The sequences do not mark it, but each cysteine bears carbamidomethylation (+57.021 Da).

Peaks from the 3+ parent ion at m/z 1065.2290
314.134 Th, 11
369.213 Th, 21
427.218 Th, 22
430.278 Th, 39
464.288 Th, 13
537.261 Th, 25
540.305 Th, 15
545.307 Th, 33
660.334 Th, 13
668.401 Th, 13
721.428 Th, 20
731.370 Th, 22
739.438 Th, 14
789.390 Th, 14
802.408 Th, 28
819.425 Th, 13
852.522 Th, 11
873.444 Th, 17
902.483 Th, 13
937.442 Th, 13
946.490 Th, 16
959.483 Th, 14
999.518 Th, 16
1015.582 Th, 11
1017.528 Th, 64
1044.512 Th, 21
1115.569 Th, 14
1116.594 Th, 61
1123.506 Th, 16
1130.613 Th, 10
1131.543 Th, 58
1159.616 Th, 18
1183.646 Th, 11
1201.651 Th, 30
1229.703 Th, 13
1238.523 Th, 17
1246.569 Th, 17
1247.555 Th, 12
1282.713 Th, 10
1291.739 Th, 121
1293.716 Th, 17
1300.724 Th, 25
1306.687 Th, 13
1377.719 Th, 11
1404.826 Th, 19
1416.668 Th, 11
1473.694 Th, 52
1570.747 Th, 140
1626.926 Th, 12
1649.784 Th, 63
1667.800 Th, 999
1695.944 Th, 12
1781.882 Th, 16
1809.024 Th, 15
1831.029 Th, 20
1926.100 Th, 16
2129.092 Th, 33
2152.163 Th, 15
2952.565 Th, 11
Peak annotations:
1667.800,y18
1570.747,y17
1649.784,y18-H2O
1131.543,y12
1473.694,y16
430.278,y4
545.307,y5
1201.651,b12
802.408,y8
1300.724,b13
731.370,y7
369.213,internal-PTVA
1044.512,y11
721.428,b8-H2O
873.444,y9
1246.569,y13
739.438,b8
660.334,y6
464.288,b5-H2O
852.522,b9
1183.646,b12-H2O
1015.582,b10
1416.668,y15
1130.613,b11
1282.713,b13-H2O
Candidates:
1. ALPTVASVLYDAVLLPPGGLDSGNAAADDAALR (99%)
Modifications: none
Molecular formula: C141H229N37O47
Error: -0.5 ppm
Intensity explained: 70%
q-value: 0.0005
Protein: Catalase (katE, A0ABY3ZCM1)
Protein's organism: Streptomyces rimosus
Neutral mass: 3192.665 Da

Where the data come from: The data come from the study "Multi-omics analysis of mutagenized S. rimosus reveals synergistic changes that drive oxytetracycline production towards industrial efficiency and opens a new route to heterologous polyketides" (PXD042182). organism=Streptomyces rimosus subsp. rimosus. Experimental condition: material: cells. Protease for the digest: trypsin. Measurements were performed with Q Exactive HF as the instrument. The peak lists were processed by MaxQuant, which moves fragments of known charge to their 1+ m/z.